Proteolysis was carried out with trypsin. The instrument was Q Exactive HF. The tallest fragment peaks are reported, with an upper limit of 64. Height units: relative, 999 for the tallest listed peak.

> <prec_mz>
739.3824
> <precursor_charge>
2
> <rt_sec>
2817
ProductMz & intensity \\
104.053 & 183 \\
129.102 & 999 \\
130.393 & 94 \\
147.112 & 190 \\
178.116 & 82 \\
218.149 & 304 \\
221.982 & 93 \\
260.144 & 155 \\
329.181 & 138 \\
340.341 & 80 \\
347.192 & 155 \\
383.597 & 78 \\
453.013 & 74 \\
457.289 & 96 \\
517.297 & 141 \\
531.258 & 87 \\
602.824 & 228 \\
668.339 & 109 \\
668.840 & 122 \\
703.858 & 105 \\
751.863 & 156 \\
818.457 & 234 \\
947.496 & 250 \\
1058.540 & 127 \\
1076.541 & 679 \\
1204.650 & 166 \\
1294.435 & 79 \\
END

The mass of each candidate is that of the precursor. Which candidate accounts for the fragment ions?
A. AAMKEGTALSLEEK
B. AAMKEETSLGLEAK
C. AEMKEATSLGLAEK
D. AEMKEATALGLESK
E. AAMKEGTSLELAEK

B (AAMKEETSLGLEAK).

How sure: 99%
Peak labels: 129.102 -> y1-18 | 1076.541 -> y10 | 218.149 -> y2 | 947.496 -> y9 | 818.457 -> y8 | 602.824 -> y11^2+ | 147.112 -> y1 | 104.053 -> immonium M | 1204.650 -> y11 | 260.144 -> internal-MK | 347.192 -> y3 | 517.297 -> y5 | 329.181 -> y3-18 | 1058.540 -> y10-18 | 668.840 -> y12^2+ isotope | 668.339 -> y12^2+ | 703.858 -> y13^2+ | 531.258 -> b5